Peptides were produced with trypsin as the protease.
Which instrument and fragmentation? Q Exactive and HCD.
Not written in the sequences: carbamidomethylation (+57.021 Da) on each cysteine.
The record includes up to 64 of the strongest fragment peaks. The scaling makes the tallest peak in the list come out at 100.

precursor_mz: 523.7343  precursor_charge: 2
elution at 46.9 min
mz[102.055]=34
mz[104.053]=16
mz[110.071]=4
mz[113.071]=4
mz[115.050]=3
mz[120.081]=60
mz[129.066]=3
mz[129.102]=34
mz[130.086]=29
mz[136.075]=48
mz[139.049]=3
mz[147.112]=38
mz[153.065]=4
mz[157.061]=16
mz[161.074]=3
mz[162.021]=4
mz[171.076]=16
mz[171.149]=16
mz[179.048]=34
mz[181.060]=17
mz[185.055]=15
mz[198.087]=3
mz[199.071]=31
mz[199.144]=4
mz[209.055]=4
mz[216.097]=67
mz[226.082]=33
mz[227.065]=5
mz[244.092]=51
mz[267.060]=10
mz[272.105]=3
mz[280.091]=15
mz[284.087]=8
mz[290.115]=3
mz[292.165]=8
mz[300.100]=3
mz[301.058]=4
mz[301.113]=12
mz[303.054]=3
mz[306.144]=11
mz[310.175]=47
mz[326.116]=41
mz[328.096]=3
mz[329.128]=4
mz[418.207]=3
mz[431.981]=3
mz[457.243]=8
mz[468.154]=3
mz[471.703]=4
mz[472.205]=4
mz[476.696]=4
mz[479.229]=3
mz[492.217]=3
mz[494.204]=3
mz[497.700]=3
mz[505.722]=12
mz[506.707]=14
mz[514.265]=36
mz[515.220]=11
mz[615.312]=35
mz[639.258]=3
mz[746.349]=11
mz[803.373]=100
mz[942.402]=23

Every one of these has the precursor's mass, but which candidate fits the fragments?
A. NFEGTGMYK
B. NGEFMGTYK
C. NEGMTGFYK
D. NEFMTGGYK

C; NEGMTGFYK. Matched b and y ions by option: 2 for A, 4 for B, 9 for C and 4 for D.

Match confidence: secure
Labelled peaks: y(7) = 803.373, a(2) = 216.097, imm F = 120.081, b(2) = 244.092, imm Y = 136.075, y(2) = 310.175, y(1) = 147.112, y(4) = 514.265, y(5) = 615.312, imm E = 102.055, y(1)-H2O = 129.102, b(2)-H2O = 226.082, y(1)-NH3 = 130.086, imm M = 104.053, b(3) = 301.113, internal TGF = 306.144, prec-NH3^2 = 515.220, y(6) = 746.349, y(3) = 457.243, y(2)-H2O = 292.165, b(3)-NH3 = 284.087, b(2)-NH3 = 227.065, internal GMT-H2O = 272.105, internal GMT = 290.115